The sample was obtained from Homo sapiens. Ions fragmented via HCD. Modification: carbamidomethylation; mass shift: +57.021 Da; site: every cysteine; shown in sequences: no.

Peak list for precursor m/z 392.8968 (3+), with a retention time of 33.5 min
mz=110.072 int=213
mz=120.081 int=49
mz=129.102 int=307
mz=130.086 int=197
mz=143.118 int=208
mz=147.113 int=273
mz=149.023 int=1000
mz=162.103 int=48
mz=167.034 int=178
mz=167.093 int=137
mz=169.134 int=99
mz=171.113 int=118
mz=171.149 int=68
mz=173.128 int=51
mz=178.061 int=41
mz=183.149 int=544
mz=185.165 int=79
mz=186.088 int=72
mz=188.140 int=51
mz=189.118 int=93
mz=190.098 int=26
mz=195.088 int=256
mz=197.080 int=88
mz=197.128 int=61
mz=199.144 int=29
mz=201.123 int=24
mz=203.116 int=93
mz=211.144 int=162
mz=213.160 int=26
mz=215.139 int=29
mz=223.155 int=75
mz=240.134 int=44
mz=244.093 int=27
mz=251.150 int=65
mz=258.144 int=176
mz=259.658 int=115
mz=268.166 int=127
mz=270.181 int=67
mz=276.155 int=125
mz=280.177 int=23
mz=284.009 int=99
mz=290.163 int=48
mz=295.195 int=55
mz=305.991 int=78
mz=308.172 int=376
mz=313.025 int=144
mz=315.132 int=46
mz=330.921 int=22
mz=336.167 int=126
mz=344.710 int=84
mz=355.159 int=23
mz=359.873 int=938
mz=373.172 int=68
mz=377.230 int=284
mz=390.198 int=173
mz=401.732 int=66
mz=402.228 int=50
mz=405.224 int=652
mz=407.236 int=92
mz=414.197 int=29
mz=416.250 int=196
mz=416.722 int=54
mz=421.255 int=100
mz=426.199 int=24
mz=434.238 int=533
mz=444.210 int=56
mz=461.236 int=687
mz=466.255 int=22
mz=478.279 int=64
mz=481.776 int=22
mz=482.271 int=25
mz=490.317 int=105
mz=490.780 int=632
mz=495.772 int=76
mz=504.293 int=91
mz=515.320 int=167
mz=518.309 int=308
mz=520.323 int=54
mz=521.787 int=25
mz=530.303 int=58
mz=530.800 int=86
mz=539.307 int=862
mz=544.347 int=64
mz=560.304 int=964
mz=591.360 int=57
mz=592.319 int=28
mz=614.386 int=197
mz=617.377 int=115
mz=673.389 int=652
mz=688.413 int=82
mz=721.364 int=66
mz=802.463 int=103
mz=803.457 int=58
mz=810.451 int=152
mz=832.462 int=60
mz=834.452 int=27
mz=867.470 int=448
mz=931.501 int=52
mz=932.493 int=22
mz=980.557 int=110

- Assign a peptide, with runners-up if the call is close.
  VPLGHIVANEK (prob. 0.99)

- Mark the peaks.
  y(5) = 560.304, y(10)(3+) = 359.873, y(10)(2+) = 539.307, y(4) = 461.236, int. PLGH = 405.224, y(6) = 673.389, y(9)(2+) = 490.780, int. PL-CO = 183.149, y(8)(2+) = 434.238, y(8) = 867.470, int. LGH = 308.172, int. PLGHI = 518.309, y(1)-H2O = 129.102, y(1) = 147.113, int. GH = 195.088, immonium H = 110.072, int. LG-CO = 143.118, y(1)-NH3 = 130.086, y(2)-H2O = 258.144, y(3) = 390.198, int. PL = 211.144, y(7) = 810.451, int. GH-CO = 167.093, int. PLG = 268.166, y(2) = 276.155, int. LG = 171.113, b(6) = 617.377, y(9) = 980.557, int. LGHI = 421.255, a(2) = 169.134, b(5) = 504.293, int. IV-CO = 185.165, int. HI-CO = 223.155, int. AN = 186.088, y(3)-NH3 = 373.172, int. HI = 251.150, b(2) = 197.128, y(10)-H2O(2+) = 530.303, y(4)-NH3 = 444.210, int. ANE = 315.132, int. VANE = 414.197, int. NE = 244.093, int. IV = 213.160, y(9)-NH3(2+) = 482.271, y(9)-H2O(2+) = 481.776